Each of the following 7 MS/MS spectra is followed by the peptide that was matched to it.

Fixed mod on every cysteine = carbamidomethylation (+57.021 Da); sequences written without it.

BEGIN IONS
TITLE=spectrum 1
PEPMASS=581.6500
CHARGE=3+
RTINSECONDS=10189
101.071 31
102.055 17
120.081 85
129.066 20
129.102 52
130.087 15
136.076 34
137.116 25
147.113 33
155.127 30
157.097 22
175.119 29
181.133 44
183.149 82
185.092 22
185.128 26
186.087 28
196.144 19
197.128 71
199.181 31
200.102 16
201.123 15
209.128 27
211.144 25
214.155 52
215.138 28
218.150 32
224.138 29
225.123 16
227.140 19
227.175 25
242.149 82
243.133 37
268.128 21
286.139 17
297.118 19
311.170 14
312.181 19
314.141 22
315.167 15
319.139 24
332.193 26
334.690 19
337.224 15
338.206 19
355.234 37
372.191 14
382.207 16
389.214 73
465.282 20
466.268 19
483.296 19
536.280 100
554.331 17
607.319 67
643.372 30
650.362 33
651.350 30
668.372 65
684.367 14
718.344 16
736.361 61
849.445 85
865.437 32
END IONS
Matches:
* QLLQANPILESFGNAK, highly likely, 90%
Mods: none
Elemental formula: C78H127N21O24
Neutral mass: 1741.928 Da
Peak assignments:
- 101.07: a1
- 102.06: Imm-E
- 120.08: Imm-F
- 129.10: y1-H2O
- 130.09: y1-NH3
- 147.11: y1
- 183.15: internal PI-CO
- 186.09: internal AN
- 199.18: internal LL-CO
- 200.10: internal QA
- 201.12: y2-NH3
- 211.14: internal PI
- 214.16: a2
- 215.14: internal LE-CO
- 218.15: y2
- 224.14: b2-H2O
- 225.12: b2-NH3
- 227.18: internal LL
- 242.15: b2
- 243.13: internal LE
- 315.17: y3-NH3
- 319.14: internal FGN
- 332.19: y3
- 337.22: b3-H2O
- 338.21: b3-NH3
- 355.23: b3
- 372.19: y4-NH3
- 389.21: y4
- 465.28: b4-H2O
- 466.27: b4-NH3
- 483.30: b4
- 536.28: y5
- 554.33: b5
- 650.36: b6-H2O
- 651.35: b6-NH3
- 668.37: b6
- 865.44: y8

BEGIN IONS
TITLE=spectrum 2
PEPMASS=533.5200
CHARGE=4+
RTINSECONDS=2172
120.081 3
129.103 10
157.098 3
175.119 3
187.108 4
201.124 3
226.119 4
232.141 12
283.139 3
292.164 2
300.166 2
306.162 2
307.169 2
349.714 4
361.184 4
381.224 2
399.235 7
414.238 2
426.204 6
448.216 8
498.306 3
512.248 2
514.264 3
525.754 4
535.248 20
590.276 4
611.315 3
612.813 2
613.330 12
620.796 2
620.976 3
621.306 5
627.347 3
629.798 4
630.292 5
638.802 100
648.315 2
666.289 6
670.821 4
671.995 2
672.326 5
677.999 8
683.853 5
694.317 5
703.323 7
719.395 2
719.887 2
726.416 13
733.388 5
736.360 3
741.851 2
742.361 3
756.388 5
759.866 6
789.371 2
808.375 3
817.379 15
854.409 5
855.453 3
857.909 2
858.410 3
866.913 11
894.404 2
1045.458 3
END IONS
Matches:
* VGNKVDLEPEREVMSSEGR, almost certain, 99%
Mods: none
Elemental formula: C87H147N27O33S
Species: Homo sapiens
Neutral mass: 2130.051 Da
Peak assignments:
- 129.10: a2
- 157.10: b2
- 175.12: y1
- 232.14: y2
- 300.17: internal GNK
- 307.17: b6++
- 361.18: y3
- 381.22: b4-H2O
- 399.24: b4
- 426.20: y11+++
- 448.22: y4
- 498.31: b5
- 512.25: internal EPER
- 514.26: internal EREV
- 525.75: y9++
- 535.25: y5
- 590.28: y10++
- 611.32: internal PEREV
- 613.33: b6
- 620.98: y16+++
- 621.31: y16+++ iso1
- 629.80: y11-H2O++
- 630.29: y11-NH3++
- 638.80: y11++
- 666.29: y6
- 678.00: y18+++
- 683.85: b12++
- 694.32: y12-H2O++
- 703.32: y12++
- 726.42: b7
- 733.39: b13++
- 742.36: internal PEREVM
- 759.87: y13++
- 808.38: y14-H2O++
- 817.38: y14++
- 855.45: b8
- 857.91: y15-H2O++
- 858.41: y15-H2O++ iso1
- 866.91: y15++
- 894.40: y8

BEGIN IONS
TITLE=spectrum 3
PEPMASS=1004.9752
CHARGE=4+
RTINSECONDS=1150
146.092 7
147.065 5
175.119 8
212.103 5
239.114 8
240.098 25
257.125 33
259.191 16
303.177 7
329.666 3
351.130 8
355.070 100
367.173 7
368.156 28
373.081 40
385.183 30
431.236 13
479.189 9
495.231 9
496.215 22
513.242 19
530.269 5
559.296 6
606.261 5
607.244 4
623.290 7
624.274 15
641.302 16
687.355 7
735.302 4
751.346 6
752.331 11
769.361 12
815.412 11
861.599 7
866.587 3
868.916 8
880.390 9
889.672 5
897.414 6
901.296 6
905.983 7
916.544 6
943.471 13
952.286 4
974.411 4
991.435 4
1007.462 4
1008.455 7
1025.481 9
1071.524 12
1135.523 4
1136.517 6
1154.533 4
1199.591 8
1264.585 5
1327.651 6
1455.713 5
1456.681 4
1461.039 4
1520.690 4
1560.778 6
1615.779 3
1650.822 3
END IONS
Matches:
* QQQQQQQQQQQQQQQQQQQQQQQQQQQQQQR, almost certain, 99%
Mods: none
Elemental formula: C156H254N64O62
Neutral mass: 4015.872 Da
Peak assignments:
- 175.12: y1
- 239.11: b2-H2O
- 240.10: b2-NH3
- 257.13: b2
- 303.18: y2
- 367.17: b3-H2O
- 368.16: b3-NH3
- 385.18: b3
- 431.24: y3
- 495.23: b4-H2O
- 496.22: b4-NH3
- 513.24: b4
- 559.30: y4
- 623.29: b5-H2O
- 624.27: b5-NH3
- 641.30: b5
- 687.36: y5
- 751.35: b6-H2O
- 752.33: b6-NH3
- 769.36: b6
- 815.41: y6
- 880.39: b7-NH3
- 897.41: b7
- 943.47: y7
- 1007.46: b8-H2O
- 1008.46: b8-NH3
- 1025.48: b8
- 1071.52: y8
- 1135.52: b9-H2O
- 1136.52: b9-NH3
- 1199.59: y9
- 1327.65: y10
- 1455.71: y11
- 1520.69: b12-NH3

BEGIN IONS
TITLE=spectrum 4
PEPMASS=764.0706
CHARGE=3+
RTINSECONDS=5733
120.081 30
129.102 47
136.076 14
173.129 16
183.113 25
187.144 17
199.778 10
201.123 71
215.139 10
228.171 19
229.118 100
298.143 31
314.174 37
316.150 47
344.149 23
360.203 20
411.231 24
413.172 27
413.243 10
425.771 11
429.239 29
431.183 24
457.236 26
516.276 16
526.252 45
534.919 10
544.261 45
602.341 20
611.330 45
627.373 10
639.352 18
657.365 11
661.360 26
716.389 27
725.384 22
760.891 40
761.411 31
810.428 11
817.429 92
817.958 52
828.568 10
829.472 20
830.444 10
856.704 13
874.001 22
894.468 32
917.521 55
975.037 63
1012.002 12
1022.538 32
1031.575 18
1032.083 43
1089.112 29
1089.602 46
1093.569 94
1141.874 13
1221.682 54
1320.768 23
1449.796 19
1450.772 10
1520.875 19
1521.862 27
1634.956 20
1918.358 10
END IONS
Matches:
* LDLDSIIAEVKAQYEEIANR, highly likely, 90%
Mods: none
Elemental formula: C100H164N26O35
Species: Homo sapiens
Neutral mass: 2289.190 Da
Peak assignments:
- 136.08: Imm-Y
- 201.12: a2
- 229.12: b2
- 298.14: internal LDS-H2O
- 314.17: internal IAE
- 316.15: internal LDS
- 344.15: internal DLD
- 360.20: y3
- 413.24: internal IAEV
- 429.24: a4
- 457.24: b4
- 526.25: b5-H2O
- 544.26: b5
- 725.38: y12++
- 760.89: y13++
- 817.43: y14++
- 1022.54: y18-H2O++

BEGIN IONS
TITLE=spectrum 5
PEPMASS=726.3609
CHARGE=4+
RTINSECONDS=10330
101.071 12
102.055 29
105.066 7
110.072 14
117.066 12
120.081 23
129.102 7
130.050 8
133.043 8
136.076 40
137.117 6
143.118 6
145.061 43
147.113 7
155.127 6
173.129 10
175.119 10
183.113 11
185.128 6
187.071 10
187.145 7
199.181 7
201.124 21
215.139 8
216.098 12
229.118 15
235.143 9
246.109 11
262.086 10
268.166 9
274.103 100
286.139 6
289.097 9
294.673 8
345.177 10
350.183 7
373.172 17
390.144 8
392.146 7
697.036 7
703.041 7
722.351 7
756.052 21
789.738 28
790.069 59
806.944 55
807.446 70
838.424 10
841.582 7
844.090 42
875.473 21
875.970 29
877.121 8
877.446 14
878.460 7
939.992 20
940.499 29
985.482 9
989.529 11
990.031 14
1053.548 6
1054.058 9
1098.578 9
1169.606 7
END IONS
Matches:
* SGEVYTCQVEHPSLTSPLTVEWRAR, almost certain, 99%
Mods: only the fixed ones
Elemental formula: C126H196N36O41S
Neutral mass: 2901.414 Da
Peak assignments:
- 101.07: Imm-Q
- 102.06: Imm-E
- 110.07: Imm-H
- 117.07: a2
- 133.04: Imm-C(cam)
- 136.08: Imm-Y
- 145.06: b2
- 173.13: internal SL-CO
- 175.12: y1
- 183.11: internal SL-H2O
- 187.07: internal GE
- 187.15: internal LT-CO
- 201.12: internal SL
- 215.14: internal LT
- 229.12: internal EV
- 246.11: a3
- 262.09: internal TC
- 274.10: b3
- 286.14: internal GEV
- 289.10: internal CQ
- 294.67: y4++
- 345.18: a4
- 373.17: b4
- 390.14: internal TCQ
- 756.05: y19+++
- 789.74: y20+++
- 790.07: y20+++ iso1
- 806.94: y14++
- 807.45: y14++ iso1
- 844.09: y21+++
- 875.47: y15++
- 875.97: y15++ iso1
- 939.99: y16++
- 940.50: y16++ iso1
- 989.53: y17++
- 990.03: y17++ iso1

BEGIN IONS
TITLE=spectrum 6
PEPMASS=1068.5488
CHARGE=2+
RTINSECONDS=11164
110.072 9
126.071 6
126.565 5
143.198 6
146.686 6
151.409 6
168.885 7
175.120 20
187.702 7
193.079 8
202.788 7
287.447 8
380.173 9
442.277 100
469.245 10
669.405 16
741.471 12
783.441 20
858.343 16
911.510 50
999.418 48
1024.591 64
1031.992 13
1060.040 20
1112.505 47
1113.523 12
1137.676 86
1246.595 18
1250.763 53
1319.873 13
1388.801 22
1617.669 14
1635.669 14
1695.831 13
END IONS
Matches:
* GFDDEANHLLLQNNLPAVR, highly likely, 90%
Mods: none
Elemental formula: C93H146N28O30
Species: Homo sapiens
Neutral mass: 2135.083 Da
Peak assignments:
- 110.07: Imm-H
- 175.12: y1
- 442.28: y4
- 669.41: y6
- 783.44: y7
- 911.51: y8
- 999.42: b9
- 1024.59: y9
- 1060.04: precursor-NH3++
- 1112.51: b10
- 1137.68: y10
- 1250.76: y11

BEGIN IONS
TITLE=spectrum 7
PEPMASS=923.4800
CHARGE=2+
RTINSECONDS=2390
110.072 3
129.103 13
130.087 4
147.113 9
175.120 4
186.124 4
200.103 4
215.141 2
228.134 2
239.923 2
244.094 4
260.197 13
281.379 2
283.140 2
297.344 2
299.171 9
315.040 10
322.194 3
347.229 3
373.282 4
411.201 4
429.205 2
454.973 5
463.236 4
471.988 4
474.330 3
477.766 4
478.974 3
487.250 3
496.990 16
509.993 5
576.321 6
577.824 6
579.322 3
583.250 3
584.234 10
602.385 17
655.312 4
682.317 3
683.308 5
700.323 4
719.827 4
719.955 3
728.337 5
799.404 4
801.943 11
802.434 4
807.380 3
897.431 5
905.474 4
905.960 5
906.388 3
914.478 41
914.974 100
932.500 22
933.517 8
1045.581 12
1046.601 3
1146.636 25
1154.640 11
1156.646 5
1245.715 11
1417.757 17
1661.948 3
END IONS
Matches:
* QDGKGDVTITNDGATILK, almost certain, 99%
Mods: none
Elemental formula: C77H132N22O30
Species: Homo sapiens
Neutral mass: 1844.945 Da
Peak assignments:
- 129.10: y1-H2O
- 130.09: y1-NH3
- 147.11: y1
- 186.12: internal GK
- 215.14: internal TI
- 244.09: b2
- 260.20: y2
- 373.28: y3
- 411.20: b4-H2O
- 429.21: b4
- 474.33: y4
- 583.25: b6-H2O
- 584.23: b6-NH3
- 602.39: y6
- 682.32: b7-H2O
- 683.31: b7-NH3
- 700.32: b7
- 728.34: b15-H2O++
- 801.94: y16++
- 897.43: b9-NH3
- 914.48: precursor-H2O++
- 914.97: precursor-NH3++
- 932.50: y9
- 1045.58: y10
- 1146.64: y11
- 1245.72: y12
- 1417.76: y14

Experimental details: Species sampled: Homo sapiens. The peptide ions were fragmented by HCD.